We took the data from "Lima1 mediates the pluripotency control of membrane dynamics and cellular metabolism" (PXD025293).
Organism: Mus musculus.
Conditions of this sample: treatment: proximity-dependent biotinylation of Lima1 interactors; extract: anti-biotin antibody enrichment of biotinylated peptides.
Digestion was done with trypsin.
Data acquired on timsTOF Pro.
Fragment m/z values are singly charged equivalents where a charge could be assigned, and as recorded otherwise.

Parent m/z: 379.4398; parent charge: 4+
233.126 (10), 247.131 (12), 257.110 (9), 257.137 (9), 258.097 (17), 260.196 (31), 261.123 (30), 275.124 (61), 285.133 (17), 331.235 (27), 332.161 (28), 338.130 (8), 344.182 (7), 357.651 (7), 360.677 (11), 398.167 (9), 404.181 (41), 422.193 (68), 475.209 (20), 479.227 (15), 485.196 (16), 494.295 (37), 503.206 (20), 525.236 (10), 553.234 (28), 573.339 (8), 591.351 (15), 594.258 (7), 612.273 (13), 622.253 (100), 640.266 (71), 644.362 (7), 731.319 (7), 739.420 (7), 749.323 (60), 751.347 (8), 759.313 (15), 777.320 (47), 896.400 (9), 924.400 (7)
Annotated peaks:
mz,ion
260.196,y2 +LK
331.235,y3 +A
494.295,y4 +Y
591.351,y5 +P
275.124,b2 +HH
422.193,b3 +F
553.234,b4 +M
640.266,b5 +S
777.320,b6 +H
924.400,b7 +F
257.110,b2-H2O
404.181,b3-H2O
622.253,b5-H2O
759.313,b6-H2O
247.131,a2
525.236,a4
612.273,a5
896.400,a7
257.137,int. HF-CO
261.123,int. PY
285.133,int. HF
332.161,int. PYA
479.227,int. FPYA
503.206,int. HFMS
Sequences that fit:
1. HHFMSHFPYALK, firm, 99%
Modified residues: none
Chemical formula: C73H99N19O15S
Backbone bonds with an ion: 9 of 11
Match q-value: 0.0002
Species: Mus musculus
Order taken from the database: L11-K12